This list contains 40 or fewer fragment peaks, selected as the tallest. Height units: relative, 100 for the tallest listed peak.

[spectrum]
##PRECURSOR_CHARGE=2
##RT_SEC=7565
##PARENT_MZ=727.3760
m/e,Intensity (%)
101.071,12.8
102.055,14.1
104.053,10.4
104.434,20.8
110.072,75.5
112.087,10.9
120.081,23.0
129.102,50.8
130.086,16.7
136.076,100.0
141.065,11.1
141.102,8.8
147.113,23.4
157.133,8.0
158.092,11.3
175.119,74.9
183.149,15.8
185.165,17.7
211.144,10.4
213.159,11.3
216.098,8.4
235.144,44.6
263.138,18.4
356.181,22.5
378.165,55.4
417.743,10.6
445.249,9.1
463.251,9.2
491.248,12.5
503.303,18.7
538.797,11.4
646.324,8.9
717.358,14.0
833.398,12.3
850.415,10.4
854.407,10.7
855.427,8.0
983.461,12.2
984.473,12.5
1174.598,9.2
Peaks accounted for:
mz,ion
104.053,immonium M
112.087,immonium R-NH3
136.076,immonium Y
158.092,y1-NH3
175.119,y1
235.144,a2
263.138,b2
378.165,b3
463.251,a4
491.248,b4
503.303,y4
538.797,y9²⁺
717.358,b6-H2O
833.398,y7-NH3
850.415,y7
Top hit: YVDLIMTDATRR [0.99]
Formula: C62H104N18O20S
Monoisotopic mass: 1452.7395 Da
Error: -1.4 ppm
Matched intensity: 49%
Cleavages seen: 6 of 11
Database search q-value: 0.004
Organism: Bordetella bronchiseptica
Residues the ladder does not order: Y1-V2, M6-D8, A9-R11

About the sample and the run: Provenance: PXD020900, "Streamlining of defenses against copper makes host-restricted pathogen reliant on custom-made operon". This one is from Bordetella bronchiseptica. Experimental condition: material: cells; medium: Stainer-Scholte medium. The proteins underwent trypsin digestion. Run on Q Exactive.